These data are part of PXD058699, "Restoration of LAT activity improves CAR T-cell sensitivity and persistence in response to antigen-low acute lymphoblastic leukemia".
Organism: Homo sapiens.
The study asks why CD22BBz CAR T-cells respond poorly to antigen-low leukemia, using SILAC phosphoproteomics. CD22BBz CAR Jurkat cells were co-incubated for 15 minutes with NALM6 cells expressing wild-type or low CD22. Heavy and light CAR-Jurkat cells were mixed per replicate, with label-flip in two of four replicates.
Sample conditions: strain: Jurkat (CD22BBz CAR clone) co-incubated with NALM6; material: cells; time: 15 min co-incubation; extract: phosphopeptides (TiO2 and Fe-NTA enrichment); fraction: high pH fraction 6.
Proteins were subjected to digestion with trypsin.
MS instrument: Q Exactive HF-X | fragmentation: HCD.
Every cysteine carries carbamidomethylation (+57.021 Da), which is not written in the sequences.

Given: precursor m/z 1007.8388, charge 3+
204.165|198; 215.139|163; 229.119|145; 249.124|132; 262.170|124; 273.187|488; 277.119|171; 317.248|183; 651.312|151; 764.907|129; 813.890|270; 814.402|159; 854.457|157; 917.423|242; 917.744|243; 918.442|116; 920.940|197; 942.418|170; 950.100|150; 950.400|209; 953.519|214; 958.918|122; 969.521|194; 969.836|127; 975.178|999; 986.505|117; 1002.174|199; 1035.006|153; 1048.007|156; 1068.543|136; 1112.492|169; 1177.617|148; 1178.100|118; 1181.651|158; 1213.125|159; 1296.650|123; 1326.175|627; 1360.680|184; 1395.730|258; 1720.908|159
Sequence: K[+4.0251]AS[+79.9663]PEAASTPR[+6.0201]DPIDVDLDVSNTTTAQK[+4.0251]
Confidence: very likely
Lower-ranked matches: none in contention
Mass error: +2.0 ppm; Intensity explained: 65%; Backbone bonds with an ion: 11 of 27; Source protein: Isoform PML-11 of Protein PML (PML, P29590-11); Observed mass: 3020.495 Da; Residues the ladder does not order: K1-A2, P4-E5, A7-D12, P13-D15, S21-K28
Annotation:
854.457 → y8
953.519 → y9
1068.543 → y10
1181.651 → y11
1296.650 → y12
1395.730 → y13
1720.908 → y16
1177.617 → y22^2
1213.125 → y23^2
1326.175 → y25^2
204.165 → b2
651.312 → b12^2
813.890 → b15^2
920.940 → b17^2
1035.006 → b19^2
262.170 → y2-NH3
1360.680 → y26-H3PO4^2
273.187 → b3-H3PO4
764.907 → b15-H3PO4^2
975.178 → prec-H3PO4^3
1002.174 → prec-NH3^3
229.119 → internal ID